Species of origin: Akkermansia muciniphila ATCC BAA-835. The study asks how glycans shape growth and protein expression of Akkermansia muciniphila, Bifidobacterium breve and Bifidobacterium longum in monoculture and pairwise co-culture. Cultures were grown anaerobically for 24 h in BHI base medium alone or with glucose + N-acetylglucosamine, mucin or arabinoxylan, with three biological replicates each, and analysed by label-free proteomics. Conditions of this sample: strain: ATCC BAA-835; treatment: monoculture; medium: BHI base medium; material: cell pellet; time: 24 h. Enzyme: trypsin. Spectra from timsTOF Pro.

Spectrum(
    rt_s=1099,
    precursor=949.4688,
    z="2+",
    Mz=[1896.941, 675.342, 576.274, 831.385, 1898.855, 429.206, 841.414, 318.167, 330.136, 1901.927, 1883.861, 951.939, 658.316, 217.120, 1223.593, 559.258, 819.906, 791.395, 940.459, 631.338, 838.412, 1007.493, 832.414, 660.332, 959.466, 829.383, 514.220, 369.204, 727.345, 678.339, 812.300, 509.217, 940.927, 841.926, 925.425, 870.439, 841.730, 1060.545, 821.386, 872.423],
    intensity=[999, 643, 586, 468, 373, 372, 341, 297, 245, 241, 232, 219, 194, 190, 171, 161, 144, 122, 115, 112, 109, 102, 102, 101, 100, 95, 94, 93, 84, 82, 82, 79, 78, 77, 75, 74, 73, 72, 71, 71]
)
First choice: SNQVFVYTKPGMDITPT [0.99]
Chemical formula: C85H132N20O27S; Explained intensity: 52%; Backbone bonds with an ion: 8 of 16; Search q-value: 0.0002; Species: Akkermansia muciniphila; Cleavage: one end was not made by the enzyme; Residues whose order the peaks leave open: S1-Q3, T8-K9, P10-I14, P16-T17
Peak identities: 217.120 = y_2 | 318.167 = y_3 | 831.385 = y_8 | 1060.545 = y_10 | 1223.593 = y_11 | 330.136 = b_3 | 429.206 = b_4 | 576.274 = b_5 | 675.342 = b_6 | 838.412 = b_7 | 841.414 = b_15^2+ | 559.258 = b_5-NH3 | 658.316 = b_6-NH3 | 821.386 = b_7-NH3 | 832.414 = b_15-H2O^2+ | 940.459 = p-H2O^2+